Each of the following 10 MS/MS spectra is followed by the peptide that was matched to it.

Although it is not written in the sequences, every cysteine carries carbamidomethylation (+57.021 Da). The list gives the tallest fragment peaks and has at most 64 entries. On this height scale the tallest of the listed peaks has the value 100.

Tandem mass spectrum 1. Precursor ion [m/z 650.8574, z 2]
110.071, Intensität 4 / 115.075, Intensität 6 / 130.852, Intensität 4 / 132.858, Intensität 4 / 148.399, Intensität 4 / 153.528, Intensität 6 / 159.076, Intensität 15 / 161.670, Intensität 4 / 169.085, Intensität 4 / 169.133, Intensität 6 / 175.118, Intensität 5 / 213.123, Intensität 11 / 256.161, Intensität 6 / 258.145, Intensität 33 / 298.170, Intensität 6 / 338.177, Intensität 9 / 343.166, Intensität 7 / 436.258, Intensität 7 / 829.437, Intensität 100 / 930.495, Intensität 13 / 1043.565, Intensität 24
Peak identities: 175.12 is y1 +R | 829.44 is y7 | 930.50 is y8 +T | 1043.57 is y9 +L | 159.08 is b2 +TG | 258.15 is b3 +V
Possible identities:
1) TGVLTPVELESR [high, 90%]
Calculated monoisotopic mass: 1299.7034 Da
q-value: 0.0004

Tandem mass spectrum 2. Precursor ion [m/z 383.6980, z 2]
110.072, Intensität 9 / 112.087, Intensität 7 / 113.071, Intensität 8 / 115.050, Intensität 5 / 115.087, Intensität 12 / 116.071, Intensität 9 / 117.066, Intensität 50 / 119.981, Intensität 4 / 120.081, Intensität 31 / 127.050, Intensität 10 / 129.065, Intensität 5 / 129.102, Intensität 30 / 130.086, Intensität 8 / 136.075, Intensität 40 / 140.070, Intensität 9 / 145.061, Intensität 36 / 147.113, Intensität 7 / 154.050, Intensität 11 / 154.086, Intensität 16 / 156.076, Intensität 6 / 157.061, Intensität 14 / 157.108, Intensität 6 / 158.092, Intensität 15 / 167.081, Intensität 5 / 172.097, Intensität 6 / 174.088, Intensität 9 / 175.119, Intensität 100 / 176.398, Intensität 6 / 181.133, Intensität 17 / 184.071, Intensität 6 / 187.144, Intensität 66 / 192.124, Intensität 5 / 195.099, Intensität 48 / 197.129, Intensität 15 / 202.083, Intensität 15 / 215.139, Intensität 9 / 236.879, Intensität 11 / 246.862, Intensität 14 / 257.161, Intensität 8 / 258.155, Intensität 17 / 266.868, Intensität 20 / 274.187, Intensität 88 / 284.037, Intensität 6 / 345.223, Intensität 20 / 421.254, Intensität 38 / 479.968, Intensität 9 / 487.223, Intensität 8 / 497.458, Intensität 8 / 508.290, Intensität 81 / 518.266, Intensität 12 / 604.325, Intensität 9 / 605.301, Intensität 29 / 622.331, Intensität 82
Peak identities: 175.12 is y1 +R | 274.19 is y2 +V | 421.25 is y3 +F | 508.29 is y4 +S | 622.33 is y5 +N | 145.06 is b2 +GS | 157.11 is y1-H2O | 158.09 is y1-NH3 | 257.16 is y2-NH3 | 604.33 is y5-H2O | 605.30 is y5-NH3 | 127.05 is b2-H2O | 117.07 is a2 | 174.09 is internal SN-CO | 184.07 is internal SN-H2O | 202.08 is internal SN | 112.09 is imm. R-NH3 | 120.08 is imm. F
Possible identities:
1) GSNSFVR [high, 90%]
Calculated monoisotopic mass: 765.3770 Da
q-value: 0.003
Protein: Gamma-glutamyl phosphate reductase (proA, Q31KX4)

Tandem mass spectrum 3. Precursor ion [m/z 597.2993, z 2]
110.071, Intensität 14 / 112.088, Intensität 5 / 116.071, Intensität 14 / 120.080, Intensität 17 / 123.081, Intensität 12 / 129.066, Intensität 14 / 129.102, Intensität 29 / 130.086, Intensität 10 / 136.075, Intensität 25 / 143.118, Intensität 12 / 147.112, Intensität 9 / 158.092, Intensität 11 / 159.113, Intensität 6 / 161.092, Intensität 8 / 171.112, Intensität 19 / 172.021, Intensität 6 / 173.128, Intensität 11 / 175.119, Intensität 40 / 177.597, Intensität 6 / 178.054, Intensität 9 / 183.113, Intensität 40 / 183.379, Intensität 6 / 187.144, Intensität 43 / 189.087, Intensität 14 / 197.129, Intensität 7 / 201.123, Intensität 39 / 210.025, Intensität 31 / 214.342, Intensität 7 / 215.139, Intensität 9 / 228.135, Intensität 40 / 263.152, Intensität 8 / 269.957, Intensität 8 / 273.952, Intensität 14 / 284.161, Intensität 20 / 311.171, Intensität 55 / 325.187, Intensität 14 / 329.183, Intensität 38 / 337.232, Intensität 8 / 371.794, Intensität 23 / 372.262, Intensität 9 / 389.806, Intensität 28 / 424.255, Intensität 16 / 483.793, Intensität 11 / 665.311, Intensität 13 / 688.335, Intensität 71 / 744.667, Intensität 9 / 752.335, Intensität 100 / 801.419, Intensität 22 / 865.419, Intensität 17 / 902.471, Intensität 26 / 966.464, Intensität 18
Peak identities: 175.12 is y1 +R | 665.31 is y6 | 752.34 is y7 +S | 865.42 is y8 +I | 966.46 is y9 +T | 129.07 is b2 +GA | 228.14 is b3 +V | 329.18 is b4 +T | 158.09 is y1-NH3 | 688.34 is y7-CH4SO | 801.42 is y8-CH4SO | 902.47 is y9-CH4SO | 311.17 is b4-H2O | 424.26 is b5-H2O | 112.09 is imm. R-NH3
Possible identities:
1) GAVTISTNM(+15.99)AGR [very high, 99%]
Calculated monoisotopic mass: 1192.5870 Da
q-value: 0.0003
Protein: Protein translocase subunit SecA (secA, Q55357)

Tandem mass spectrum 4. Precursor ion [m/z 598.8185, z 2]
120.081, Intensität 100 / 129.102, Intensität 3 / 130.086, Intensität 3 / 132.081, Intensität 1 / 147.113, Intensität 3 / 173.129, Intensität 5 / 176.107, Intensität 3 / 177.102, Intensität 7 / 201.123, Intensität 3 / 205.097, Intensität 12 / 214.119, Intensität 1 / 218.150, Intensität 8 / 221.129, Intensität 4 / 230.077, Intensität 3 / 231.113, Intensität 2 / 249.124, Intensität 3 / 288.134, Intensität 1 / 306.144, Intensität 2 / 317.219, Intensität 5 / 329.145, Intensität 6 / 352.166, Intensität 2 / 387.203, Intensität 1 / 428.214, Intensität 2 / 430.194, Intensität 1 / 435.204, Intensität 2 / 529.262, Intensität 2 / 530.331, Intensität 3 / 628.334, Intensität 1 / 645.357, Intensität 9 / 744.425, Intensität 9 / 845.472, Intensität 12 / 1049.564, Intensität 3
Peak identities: 147.11 is y1 +K | 218.15 is y2 +A | 317.22 is y3 +V | 530.33 is y5 +NV | 645.36 is y6 +D | 744.43 is y7 +V | 845.47 is y8 +T | 1049.56 is y10 +GF | 205.10 is b2 +FG | 352.17 is b3 +F | 129.10 is y1-H2O | 130.09 is y1-NH3 | 201.12 is y2-NH3 | 628.33 is y6-NH3 | 435.20 is b4-H2O | 177.10 is a2 | 214.12 is internal NV | 221.13 is internal FT-CO | 230.08 is internal DN | 231.11 is internal FT-H2O | 249.12 is internal FT | 288.13 is internal GFT-H2O | 306.14 is internal GFT | 329.15 is internal VDN | 428.21 is internal VDNV | 430.19 is internal TVDN | 120.08 is imm. F
Possible identities:
1) FGFTVDNVVAK [very high, 99%]
Calculated monoisotopic mass: 1195.6237 Da
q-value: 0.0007
Protein: Transketolase (Synpcc7942_0538, Q31QU9)

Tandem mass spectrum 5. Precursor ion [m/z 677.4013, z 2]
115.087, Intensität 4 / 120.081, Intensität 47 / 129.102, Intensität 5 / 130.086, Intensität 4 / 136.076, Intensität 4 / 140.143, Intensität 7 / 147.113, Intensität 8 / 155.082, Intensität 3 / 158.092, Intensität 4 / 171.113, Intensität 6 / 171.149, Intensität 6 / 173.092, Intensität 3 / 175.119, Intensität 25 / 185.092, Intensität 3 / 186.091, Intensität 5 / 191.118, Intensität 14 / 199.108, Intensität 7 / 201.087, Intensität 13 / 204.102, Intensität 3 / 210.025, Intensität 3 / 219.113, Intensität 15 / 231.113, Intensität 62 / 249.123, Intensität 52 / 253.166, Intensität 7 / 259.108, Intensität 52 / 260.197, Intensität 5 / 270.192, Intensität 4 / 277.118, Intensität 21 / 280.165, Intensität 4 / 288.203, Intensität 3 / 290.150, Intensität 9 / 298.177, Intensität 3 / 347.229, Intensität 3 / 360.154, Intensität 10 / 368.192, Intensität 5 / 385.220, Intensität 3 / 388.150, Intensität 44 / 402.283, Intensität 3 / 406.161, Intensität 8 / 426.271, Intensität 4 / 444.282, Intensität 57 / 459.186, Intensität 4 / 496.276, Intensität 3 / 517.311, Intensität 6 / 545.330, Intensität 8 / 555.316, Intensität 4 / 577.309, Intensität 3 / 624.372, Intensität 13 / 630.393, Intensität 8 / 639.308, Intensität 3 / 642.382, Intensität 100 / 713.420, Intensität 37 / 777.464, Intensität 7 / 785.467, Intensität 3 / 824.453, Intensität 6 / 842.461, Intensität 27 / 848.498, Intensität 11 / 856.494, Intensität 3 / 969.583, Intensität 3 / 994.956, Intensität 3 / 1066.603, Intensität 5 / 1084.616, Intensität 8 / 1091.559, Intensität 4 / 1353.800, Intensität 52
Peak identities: 175.12 is y1 +R | 288.20 is y2 +L | 785.47 is y7 | 856.49 is y8 +A | 969.58 is y9 +L | 1084.62 is y10 +D | 270.19 is b2 +IR | 385.22 is b3 +D | 1066.60 is b10 | 158.09 is y1-NH3 | 253.17 is b2-NH3 | 368.19 is b3-NH3 | 1353.80 is parent
Possible identities:
1) IRDLAAQQLGLR [high, 90%]
Calculated monoisotopic mass: 1352.7888 Da
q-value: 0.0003
Protein: Formate-dependent phosphoribosylglycinamide formyltransferase (purT, Q31QP9)

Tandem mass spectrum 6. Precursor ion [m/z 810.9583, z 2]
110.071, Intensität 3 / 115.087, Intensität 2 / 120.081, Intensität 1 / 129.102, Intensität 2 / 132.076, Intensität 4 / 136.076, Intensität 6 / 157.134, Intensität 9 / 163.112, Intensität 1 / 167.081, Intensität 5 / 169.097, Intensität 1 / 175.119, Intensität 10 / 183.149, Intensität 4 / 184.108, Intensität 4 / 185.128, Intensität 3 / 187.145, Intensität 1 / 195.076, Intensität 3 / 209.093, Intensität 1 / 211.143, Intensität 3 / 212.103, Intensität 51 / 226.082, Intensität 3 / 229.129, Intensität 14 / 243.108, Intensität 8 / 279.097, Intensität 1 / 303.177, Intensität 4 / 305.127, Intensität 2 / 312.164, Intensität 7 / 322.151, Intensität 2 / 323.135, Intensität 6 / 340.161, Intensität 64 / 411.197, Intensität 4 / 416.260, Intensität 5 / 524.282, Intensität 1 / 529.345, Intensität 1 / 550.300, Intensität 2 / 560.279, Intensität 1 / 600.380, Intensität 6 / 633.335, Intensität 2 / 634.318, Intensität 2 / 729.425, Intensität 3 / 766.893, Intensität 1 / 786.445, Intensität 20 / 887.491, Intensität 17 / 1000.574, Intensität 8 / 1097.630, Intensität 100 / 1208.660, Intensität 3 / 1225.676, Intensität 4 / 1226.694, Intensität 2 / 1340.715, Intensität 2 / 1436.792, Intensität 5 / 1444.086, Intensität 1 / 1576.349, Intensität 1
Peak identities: 175.12 is y1 +R | 303.18 is y2 +Q | 416.26 is y3 +L | 529.35 is y4 +L | 600.38 is y5 +A | 729.43 is y6 +E | 786.45 is y7 +G | 887.49 is y8 +T | 1000.57 is y9 +L | 1097.63 is y10 +P | 1436.79 is y13 +PNQ | 185.13 is b2 +AI | 524.28 is b5 +PNQ | 1208.66 is y11-NH3 | 157.13 is a2 | 183.15 is internal IP-CO | 184.11 is internal PN-CO | 211.14 is internal IP | 212.10 is internal PN | 243.11 is internal NQ | 340.16 is internal PNQ | 550.30 is internal PNQPL
Possible identities:
1) AIPNQPLTGEALLQR [very high, 99%]
Calculated monoisotopic mass: 1619.8995 Da
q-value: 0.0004
Protein: SpoVT-AbrB domain-containing protein (Synpcc7942_2255, Q31KY4)

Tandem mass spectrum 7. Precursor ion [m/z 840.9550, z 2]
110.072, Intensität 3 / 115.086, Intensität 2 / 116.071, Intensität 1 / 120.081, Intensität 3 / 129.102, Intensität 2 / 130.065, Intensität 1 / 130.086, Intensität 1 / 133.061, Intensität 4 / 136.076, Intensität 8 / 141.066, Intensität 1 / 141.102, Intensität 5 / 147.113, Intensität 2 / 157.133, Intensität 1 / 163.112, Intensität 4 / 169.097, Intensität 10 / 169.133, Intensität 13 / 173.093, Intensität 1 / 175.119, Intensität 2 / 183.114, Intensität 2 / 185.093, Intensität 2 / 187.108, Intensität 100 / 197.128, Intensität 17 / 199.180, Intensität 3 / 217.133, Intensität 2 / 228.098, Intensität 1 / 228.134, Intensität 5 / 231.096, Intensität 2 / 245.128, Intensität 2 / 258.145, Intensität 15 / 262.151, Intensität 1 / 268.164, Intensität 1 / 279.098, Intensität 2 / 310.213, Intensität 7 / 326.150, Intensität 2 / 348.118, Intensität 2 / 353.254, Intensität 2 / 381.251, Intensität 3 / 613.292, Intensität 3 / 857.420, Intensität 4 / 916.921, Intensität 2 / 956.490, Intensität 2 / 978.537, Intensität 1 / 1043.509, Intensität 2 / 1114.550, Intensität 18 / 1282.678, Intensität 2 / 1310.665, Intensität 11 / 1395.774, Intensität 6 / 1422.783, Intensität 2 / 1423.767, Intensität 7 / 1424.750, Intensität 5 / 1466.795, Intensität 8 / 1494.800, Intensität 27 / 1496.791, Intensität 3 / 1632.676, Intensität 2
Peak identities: 187.11 is y2 +PA | 258.15 is y3 +A | 231.10 is b2 +TE | 613.29 is b5 +RPE | 857.42 is b7 +PF | 956.49 is b8 +V | 1043.51 is b9 +S | 1114.55 is b10 +A | 1310.67 is b12 +PV | 1423.77 is b13 +I | 1494.80 is b14 +A | 169.10 is y2-H2O | 1282.68 is a12 | 1466.80 is a14 | 169.13 is internal PV-CO | 197.13 is internal PV | 217.13 is internal PF-CO | 245.13 is internal PF | 268.16 is internal APV | 310.21 is internal PVI | 381.25 is internal APVI | 120.08 is imm. F
Possible identities:
1) TERPEPFVSAPVIAPA [very high, 99%]
Calculated monoisotopic mass: 1679.8883 Da
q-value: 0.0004
Protein: Low amplitude and bright protein LabA (labA, Q31LZ8)

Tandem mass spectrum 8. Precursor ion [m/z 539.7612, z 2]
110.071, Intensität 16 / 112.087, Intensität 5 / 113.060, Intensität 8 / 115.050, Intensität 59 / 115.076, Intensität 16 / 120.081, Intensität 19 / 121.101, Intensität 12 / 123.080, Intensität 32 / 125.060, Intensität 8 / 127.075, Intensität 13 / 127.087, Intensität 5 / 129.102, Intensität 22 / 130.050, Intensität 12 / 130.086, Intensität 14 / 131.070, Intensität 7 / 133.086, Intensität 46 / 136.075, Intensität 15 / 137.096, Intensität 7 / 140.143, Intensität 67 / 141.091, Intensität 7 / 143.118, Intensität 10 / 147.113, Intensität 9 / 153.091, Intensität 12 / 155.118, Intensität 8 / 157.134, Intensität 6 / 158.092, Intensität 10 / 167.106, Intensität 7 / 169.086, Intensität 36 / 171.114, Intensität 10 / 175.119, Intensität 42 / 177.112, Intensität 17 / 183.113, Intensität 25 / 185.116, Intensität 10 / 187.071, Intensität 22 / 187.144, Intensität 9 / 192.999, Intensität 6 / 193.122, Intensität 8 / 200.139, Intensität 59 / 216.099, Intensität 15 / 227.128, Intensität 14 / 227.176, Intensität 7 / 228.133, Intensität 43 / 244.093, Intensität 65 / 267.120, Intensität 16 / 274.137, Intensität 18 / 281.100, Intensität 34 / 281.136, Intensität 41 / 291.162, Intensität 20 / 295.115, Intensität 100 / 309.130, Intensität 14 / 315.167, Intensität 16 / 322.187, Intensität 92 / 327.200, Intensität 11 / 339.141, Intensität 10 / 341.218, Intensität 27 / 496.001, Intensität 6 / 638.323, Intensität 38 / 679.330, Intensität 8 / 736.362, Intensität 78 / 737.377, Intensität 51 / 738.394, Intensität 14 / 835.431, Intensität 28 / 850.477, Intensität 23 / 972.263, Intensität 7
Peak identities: 175.12 is y1 +R | 322.19 is y2 +F | 736.36 is y6 | 835.43 is y7 +V | 115.05 is b2 +GG | 244.09 is b3 +E | 158.09 is y1-NH3 | 216.10 is a3 | 112.09 is imm. R-NH3 | 120.08 is imm. F
Possible identities:
1) GGEVGELDFR [very high, 99%]
Calculated monoisotopic mass: 1077.5091 Da
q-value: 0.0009

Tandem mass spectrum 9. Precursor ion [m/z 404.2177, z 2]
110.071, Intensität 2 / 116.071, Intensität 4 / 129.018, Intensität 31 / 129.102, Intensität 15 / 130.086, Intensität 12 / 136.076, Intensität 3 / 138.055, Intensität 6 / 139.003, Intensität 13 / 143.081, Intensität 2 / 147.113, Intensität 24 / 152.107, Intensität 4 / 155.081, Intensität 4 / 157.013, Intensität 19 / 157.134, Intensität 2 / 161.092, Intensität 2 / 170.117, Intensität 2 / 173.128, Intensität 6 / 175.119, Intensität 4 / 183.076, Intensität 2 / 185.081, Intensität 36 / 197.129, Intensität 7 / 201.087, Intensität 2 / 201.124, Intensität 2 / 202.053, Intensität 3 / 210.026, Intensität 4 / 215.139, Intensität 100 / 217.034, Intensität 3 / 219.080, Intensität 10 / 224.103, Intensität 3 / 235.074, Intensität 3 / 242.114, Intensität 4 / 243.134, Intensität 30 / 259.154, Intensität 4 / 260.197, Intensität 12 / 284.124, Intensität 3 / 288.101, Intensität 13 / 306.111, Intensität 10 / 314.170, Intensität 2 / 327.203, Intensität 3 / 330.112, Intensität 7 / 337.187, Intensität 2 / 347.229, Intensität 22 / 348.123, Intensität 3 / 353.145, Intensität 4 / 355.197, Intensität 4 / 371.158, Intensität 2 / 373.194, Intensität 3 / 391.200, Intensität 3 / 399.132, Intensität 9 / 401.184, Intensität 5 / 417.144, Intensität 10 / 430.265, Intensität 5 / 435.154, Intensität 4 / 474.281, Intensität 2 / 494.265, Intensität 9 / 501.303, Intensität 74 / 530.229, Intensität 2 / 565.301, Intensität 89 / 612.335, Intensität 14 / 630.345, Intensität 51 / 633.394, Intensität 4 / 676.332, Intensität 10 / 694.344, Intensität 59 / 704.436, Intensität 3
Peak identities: 147.11 is y1 +K | 260.20 is y2 +I | 347.23 is y3 +S | 494.27 is y4 +M(+15.99) | 565.30 is y5 +A | 694.34 is y6 +E | 243.13 is b2 +LE | 314.17 is b3 +A | 129.10 is y1-H2O | 130.09 is y1-NH3 | 430.27 is y4-CH4SO | 501.30 is y5-CH4SO | 630.35 is y6-CH4SO | 676.33 is y6-H2O | 530.23 is b5-H2O | 215.14 is a2 | 173.13 is internal SI-CO | 183.08 is internal EA-H2O | 201.09 is internal EA | 201.12 is internal SI | 219.08 is internal AM(+15.99) | 235.07 is internal M(+15.99)S | 288.10 is internal AM(+15.99)S-H2O | 306.11 is internal AM(+15.99)S | 330.11 is internal EAM(+15.99)-H2O | 348.12 is internal EAM(+15.99) | 435.15 is internal EAM(+15.99)S
Possible identities:
1) LEAM(+15.99)SIK [very high, 99%]
Calculated monoisotopic mass: 806.4208 Da
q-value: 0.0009
Protein: Small ribosomal subunit protein uS13 (rpsM, Q31L28)

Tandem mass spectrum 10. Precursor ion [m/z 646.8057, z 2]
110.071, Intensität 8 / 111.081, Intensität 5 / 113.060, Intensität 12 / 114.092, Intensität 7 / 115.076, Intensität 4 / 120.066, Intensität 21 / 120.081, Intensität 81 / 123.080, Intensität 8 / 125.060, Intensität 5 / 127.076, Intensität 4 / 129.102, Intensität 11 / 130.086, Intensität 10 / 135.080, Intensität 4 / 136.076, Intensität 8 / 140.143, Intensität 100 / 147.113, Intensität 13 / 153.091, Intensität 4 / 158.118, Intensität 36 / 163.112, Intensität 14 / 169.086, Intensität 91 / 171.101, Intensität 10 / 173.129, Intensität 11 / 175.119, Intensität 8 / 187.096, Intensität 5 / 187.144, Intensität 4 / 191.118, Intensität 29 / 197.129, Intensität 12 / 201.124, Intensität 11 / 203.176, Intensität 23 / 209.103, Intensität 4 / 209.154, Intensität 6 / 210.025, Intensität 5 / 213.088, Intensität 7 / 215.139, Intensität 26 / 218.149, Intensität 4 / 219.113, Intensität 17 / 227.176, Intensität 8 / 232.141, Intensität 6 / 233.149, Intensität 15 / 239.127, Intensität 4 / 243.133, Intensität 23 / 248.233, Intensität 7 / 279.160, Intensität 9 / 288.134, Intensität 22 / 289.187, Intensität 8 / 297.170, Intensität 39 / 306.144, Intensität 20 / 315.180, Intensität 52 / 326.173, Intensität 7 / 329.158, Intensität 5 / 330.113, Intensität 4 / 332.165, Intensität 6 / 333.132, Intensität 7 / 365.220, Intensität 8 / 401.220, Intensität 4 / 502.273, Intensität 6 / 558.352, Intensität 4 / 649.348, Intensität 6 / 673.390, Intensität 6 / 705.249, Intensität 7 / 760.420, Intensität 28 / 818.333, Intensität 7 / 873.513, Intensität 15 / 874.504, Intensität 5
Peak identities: 120.07 is y1 +T | 233.15 is y2 +L | 705.25 is b7 | 818.33 is b8 +I | 215.14 is y2-H2O
Possible identities:
1) GDNAEM(+15.99)AIIELT [high, 90%]
Calculated monoisotopic mass: 1291.5966 Da
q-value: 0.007
Protein: Large ribosomal subunit protein bL17 (rplQ, Q31L31)

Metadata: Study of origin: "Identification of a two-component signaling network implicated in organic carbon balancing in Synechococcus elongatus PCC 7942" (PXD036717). Species of origin: Synechococcus elongatus PCC 7942 = FACHB-805. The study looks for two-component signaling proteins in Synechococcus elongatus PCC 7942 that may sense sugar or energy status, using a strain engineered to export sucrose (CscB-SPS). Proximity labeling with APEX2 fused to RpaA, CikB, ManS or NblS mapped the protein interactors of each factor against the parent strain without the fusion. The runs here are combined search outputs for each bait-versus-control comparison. Proteins were proteolysed with trypsin. Instrument = Q Exactive. Peaks come from MaxQuant's processed lists, in which most multiply charged fragments are given as 1+.